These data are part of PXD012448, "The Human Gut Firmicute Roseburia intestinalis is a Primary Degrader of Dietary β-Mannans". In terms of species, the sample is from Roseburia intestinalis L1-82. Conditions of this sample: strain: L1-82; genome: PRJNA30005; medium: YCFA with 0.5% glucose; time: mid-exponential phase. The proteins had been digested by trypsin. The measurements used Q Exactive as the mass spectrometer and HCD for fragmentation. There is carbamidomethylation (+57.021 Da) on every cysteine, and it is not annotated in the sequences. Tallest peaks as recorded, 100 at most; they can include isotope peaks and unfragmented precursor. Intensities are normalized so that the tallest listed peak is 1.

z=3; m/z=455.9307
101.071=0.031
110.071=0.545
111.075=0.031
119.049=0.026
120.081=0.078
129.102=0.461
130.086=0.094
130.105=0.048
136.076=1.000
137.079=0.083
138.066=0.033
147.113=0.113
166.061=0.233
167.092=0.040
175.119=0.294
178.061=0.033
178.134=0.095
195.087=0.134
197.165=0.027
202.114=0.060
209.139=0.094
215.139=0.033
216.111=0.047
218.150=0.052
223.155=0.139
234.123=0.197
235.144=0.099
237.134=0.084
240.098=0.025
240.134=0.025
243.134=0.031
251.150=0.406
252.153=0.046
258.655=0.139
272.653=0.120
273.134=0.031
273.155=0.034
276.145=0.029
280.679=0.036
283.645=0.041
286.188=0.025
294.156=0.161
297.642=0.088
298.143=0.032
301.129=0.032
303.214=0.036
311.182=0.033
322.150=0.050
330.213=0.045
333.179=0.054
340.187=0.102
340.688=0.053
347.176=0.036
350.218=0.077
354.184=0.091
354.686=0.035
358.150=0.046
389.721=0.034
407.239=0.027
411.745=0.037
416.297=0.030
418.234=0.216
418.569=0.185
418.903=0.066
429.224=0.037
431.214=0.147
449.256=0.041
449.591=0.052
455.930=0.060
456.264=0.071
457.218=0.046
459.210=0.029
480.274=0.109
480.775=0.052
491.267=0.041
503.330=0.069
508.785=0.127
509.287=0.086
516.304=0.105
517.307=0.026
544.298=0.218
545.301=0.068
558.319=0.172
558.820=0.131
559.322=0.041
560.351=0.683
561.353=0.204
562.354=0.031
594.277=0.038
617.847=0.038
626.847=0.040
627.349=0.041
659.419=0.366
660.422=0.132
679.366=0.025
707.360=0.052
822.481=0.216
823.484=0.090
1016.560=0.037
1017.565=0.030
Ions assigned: 175.12 (y1 +R) | 303.21 (y2 +K) | 416.30 (y3 +L) | 503.33 (y4 +S) | 560.35 (y5 +G) | 280.68 (y5²⁺) | 659.42 (y6 +V) | 330.21 (y6²⁺) | 822.48 (y7 +Y) | 411.75 (y7²⁺) | 480.27 (y8²⁺ +H) | 1016.56 (y9 +G) | 508.79 (y9²⁺) | 558.32 (y10²⁺ +V) | 626.85 (y11²⁺ +H) | 418.23 (y11³⁺) | 251.15 (b2 +LH) | 350.22 (b3 +V) | 407.24 (b4 +G) | 544.30 (b5 +H) | 272.65 (b5²⁺) | 707.36 (b6 +Y) | 354.18 (b6²⁺) | 286.19 (y2-NH3) | 617.85 (y11-H2O²⁺) | 223.16 (a2) | 516.30 (a5) | 679.37 (a6) | 455.93 (p³⁺) | 167.09 (internal GH-CO) | 195.09 (internal GH) | 209.14 (internal HV-CO) | 237.13 (internal HV) | 273.13 (internal HY-CO) | 294.16 (internal HVG) | 301.13 (internal HY) | 358.15 (internal GHY) | 431.21 (internal HVGH) | 457.22 (internal VGHY) | 110.07 (immonium H) | 136.08 (immonium Y) | 111.08 (immonium H M+1) | 137.08 (immonium Y M+1) | 252.15 (b2 M+1) | 273.16 (b5²⁺ M+1) | 354.69 (b6²⁺ M+1) | 418.57 (y11³⁺ M+1) | 418.90 (y11³⁺ M+2) | 456.26 (p³⁺ M+1) | 480.78 (y8²⁺ M+1) | 509.29 (y9²⁺ M+1) | 517.31 (a5 M+1) | 545.30 (b5 M+1) | 558.82 (y10²⁺ M+1) | 559.32 (y10²⁺ M+2) | 561.35 (y5 M+1) | 562.35 (y5 M+2) | 627.35 (y11²⁺ M+1) | 660.42 (y6 M+1) | 823.48 (y7 M+1) | 1017.57 (y9 M+1)
Proposed sequence: LHVGHYVGSLKR (firm, 99%)
Mods: none
Share of listed intensity explained: 74%
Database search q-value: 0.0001